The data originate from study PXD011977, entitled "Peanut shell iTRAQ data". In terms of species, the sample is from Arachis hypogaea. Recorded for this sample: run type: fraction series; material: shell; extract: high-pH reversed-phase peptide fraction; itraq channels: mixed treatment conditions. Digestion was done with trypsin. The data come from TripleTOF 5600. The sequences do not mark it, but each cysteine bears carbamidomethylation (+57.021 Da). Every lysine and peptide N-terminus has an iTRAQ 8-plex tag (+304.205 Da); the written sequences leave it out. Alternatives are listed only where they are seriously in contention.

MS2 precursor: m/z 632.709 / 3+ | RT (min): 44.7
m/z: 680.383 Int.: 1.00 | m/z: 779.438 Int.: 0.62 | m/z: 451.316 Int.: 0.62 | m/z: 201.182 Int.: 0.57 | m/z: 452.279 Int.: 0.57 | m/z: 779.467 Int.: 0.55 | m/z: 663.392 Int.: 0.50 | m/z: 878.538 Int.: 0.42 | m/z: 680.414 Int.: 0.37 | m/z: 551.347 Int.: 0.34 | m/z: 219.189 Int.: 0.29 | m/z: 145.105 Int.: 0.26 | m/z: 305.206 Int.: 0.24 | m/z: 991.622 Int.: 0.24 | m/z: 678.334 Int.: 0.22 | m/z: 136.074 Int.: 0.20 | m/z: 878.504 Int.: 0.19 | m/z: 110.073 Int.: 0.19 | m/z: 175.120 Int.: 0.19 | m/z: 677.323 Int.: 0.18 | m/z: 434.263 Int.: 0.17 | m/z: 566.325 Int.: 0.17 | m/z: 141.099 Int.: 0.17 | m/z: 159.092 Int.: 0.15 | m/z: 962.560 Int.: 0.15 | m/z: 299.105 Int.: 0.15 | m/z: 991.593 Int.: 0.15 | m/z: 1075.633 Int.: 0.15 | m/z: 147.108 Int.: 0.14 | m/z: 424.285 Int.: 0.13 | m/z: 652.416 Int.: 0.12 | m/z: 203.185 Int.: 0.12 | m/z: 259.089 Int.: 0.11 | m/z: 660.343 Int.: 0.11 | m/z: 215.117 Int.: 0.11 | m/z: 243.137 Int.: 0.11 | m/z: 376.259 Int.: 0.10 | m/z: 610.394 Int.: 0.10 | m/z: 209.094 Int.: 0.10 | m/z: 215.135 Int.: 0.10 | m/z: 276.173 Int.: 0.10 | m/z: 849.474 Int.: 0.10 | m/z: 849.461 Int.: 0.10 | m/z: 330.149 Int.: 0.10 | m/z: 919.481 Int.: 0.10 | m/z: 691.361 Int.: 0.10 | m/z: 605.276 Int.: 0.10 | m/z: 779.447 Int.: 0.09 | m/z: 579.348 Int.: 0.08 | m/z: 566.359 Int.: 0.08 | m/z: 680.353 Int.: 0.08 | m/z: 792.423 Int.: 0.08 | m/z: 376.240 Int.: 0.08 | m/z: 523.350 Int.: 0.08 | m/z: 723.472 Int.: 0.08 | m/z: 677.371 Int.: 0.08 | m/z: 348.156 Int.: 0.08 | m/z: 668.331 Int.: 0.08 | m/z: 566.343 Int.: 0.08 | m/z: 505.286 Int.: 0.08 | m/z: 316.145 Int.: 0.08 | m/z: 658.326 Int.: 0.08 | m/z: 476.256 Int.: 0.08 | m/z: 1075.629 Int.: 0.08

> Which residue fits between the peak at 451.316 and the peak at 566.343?
Observed difference: 115.027. Matching residue: aspartate (D). Residue mass: 115.027.

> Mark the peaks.
451.32 → y1 +K
566.34 → y2 +D
663.39 → y3 +P
452.28 → b1 +F
551.35 → b2 +V
680.38 → b3 +E
779.47 → b4 +V
878.54 → b5 +V
991.62 → b6 +L
424.29 → a1
523.35 → a2

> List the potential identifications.
FVEVVLLEPDK 99%

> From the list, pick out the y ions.
y1, y2 and y3.

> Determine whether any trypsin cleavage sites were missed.
Missed sites: 0.

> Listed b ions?
b1, b2, b3, b4, b5 and b6.

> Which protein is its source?
Amine oxidase (Ahy_B05g078475, A0A444Z768), residues 109 to 119; it is shared, with other genes numbering 1.